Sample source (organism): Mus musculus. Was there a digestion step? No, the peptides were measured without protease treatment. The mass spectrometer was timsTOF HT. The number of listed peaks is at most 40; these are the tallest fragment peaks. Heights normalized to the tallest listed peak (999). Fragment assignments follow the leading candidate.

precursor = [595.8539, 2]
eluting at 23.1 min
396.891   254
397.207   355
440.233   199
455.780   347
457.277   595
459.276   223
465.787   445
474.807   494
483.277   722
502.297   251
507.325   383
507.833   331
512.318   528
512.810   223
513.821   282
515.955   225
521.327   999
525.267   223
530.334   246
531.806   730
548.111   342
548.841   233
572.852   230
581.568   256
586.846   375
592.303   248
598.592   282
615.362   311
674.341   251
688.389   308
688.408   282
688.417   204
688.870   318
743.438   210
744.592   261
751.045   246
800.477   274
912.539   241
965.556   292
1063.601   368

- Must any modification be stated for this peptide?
  None to report.

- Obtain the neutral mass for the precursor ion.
  (m/z − 1.00728) × 2 = 1189.693 Da.

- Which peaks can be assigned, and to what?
  y(8) (965.556), y(8)++ (483.277), y(9)++ +P (531.806), b(6) (743.438), b(7) +G (800.477), b(9)++ +KL (521.327), b(8)-H2O++ (455.780), b(9)-H2O++ (512.318), b(9)-NH3++ (512.810), precursor-H2O++ (586.846)

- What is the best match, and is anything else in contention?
  1) KPKFELGKLM 90%

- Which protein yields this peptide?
  Small ribosomal subunit protein eS1 (Rps3a, P97351), residues 220 to 229.